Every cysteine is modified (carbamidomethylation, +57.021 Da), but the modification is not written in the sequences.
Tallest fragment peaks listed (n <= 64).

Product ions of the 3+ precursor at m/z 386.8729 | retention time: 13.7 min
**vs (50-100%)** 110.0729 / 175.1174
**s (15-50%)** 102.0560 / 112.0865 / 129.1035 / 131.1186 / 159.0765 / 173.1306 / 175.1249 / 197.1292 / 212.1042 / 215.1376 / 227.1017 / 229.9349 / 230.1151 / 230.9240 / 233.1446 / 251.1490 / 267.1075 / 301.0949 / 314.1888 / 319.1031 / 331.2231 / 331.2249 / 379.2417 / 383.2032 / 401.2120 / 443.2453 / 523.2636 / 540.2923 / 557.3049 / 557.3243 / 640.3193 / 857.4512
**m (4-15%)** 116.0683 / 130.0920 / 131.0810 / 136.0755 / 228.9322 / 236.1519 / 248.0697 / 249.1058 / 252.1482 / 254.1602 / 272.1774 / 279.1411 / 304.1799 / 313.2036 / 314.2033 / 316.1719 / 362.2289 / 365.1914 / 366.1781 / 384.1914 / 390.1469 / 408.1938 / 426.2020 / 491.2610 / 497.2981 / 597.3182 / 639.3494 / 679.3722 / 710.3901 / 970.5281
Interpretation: LCSAAVPERR (confidence 0.99)
Mods: only the fixed ones
Calculated mass: 1157.5975 Da
Bond coverage: 5 of 9
Observed mass: 1157.597 Da
Fragment assignments: [(102.06, "E immonium"), (112.09, "R-NH3 immonium"), (175.12, "y1"), (314.19, "y2-NH3"), (331.22, "y2"), (443.25, "y8++"), (523.26, "y9++"), (540.29, "y4-NH3"), (557.32, "y4"), (639.35, "y5-NH3"), (710.39, "y6-NH3")]

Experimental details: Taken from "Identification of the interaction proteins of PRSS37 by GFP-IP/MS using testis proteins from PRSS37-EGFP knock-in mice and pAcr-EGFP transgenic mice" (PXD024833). The sample under study is from Mus musculus. Sample details: material: testis; genotype: PRSS37-EGFP knock-in heterozygous; extract: anti-GFP immunoprecipitation. Protein digestion was performed with trypsin. Mass spectrometer used: TripleTOF 5600.